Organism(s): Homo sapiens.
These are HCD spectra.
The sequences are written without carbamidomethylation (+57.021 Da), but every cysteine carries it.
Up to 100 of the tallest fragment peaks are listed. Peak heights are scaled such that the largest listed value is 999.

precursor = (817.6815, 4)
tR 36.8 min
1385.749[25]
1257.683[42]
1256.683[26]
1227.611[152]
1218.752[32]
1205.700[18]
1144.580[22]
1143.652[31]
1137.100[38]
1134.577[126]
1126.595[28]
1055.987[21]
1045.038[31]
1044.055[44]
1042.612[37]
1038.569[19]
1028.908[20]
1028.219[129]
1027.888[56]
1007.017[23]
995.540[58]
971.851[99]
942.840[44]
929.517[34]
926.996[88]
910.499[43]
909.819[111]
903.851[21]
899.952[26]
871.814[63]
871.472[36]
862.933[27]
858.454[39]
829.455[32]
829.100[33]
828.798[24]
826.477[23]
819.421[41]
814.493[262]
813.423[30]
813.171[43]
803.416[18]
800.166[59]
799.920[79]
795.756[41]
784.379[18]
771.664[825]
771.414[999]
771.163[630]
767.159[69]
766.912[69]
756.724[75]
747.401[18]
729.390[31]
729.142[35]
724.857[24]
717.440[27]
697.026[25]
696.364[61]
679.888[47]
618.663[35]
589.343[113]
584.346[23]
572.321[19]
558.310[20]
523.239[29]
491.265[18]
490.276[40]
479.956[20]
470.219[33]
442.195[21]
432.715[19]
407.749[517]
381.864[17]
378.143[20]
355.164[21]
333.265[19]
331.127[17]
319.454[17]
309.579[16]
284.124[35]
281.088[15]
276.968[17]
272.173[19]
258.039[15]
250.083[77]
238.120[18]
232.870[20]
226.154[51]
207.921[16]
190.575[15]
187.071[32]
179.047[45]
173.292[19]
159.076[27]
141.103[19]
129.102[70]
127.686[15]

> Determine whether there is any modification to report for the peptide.
None.

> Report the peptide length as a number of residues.
30 residues in total.

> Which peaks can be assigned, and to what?
159.076 a2 | 187.071 b2 | 272.173 y2 | 284.124 b3 | 355.164 b4 | 407.749 y7++ | 442.195 b5 | 490.276 y4 | 572.321 y10++ | 589.343 y5 | 679.888 y12++ | 696.364 y18+++ | 717.440 y6 | 771.163 y28++++ | 771.414 y28++++ isotope | 771.664 y28++++ 2nd isotope | 784.379 b8 | 795.756 y21+++ | 799.920 y29++++ | 800.166 y29++++ isotope | 813.171 prec-H2O++++ | 813.423 prec-NH3++++ | 814.493 y7 | 828.798 y22+++ | 858.454 y15++ | 871.472 y23+++ | 871.814 y23+++ isotope | 909.819 y24+++ | 926.996 y16++ | 929.517 y8 | 942.840 y25+++ | 971.851 y26+++ | 995.540 y17++ | 1027.888 y28+++ | 1028.219 y28+++ isotope | 1042.612 y9 | 1044.055 y18++ | 1143.652 y10 | 1227.611 b23++

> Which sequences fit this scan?
1. ADPASVDKVLGQPHHELDSKTIDPKVAFPR (confident, 99%)